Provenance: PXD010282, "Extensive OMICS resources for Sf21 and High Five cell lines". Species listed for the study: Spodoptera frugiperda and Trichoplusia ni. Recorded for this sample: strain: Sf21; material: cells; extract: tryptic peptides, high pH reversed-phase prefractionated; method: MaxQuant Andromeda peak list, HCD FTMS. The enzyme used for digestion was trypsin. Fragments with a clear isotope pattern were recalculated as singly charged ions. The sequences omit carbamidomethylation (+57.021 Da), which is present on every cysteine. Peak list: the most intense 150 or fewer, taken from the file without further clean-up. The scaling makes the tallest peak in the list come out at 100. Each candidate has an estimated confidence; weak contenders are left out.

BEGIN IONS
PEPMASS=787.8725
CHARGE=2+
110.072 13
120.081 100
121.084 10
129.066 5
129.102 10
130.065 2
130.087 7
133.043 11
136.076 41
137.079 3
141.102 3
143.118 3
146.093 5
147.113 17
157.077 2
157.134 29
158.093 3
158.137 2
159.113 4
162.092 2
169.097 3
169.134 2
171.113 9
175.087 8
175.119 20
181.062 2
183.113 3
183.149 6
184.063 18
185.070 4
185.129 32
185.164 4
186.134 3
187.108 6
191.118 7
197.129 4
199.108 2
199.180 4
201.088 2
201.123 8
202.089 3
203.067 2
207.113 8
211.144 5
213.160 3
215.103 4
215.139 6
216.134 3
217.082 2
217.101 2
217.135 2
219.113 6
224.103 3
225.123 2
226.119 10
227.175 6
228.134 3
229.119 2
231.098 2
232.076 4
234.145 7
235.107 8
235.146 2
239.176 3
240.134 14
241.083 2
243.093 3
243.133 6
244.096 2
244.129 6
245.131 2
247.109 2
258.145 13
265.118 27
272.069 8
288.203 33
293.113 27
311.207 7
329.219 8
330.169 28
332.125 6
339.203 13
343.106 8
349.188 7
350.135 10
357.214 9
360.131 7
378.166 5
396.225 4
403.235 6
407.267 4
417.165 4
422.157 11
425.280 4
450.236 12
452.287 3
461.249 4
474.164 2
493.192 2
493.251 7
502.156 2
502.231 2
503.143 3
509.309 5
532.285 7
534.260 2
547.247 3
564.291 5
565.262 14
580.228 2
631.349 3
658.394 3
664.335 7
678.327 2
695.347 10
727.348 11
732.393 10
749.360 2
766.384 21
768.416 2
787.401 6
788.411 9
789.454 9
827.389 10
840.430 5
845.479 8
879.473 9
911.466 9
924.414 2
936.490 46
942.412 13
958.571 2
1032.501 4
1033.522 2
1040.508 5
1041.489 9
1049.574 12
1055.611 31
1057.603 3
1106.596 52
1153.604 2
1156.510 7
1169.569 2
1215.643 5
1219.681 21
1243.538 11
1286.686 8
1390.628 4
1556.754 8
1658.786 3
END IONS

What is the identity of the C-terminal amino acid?
That is lysine (K).

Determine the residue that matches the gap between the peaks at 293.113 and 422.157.
A residue mass of 129.043, that of glutamate (E), matches the observed gap of 129.044.

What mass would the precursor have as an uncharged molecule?
1573.730 Da, i.e. (m/z − 1.00728) × 2.

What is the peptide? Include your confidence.
1) YEELEALYACVSK [almost certain, 99%]

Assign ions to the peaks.
129.102: y1-H2O, 130.087: y1-NH3, 133.043: Imm-C(cam), 136.076: Imm-Y, 137.079: Imm-Y+i, 147.113: y1, 216.134: y2-H2O, 234.145: y2, 265.118: a2, 293.113: b2, 422.157: b3, 727.348: y6, 840.430: y7, 911.466: y8, 1040.508: y9, 1153.604: y10

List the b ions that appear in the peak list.
b2 and b3.

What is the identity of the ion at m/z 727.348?
m/z: 727.348 | Ion: y6 | Description: the last 6 residues (YACVSK), charge 1+

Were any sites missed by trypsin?
None present.

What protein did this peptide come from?
Transcription-associated protein 1 isoform X1 (LOC118273040, A0A9R0DUG2, Spodoptera frugiperda), residues 2222 to 2234 (other genes whose proteins hold it: 1).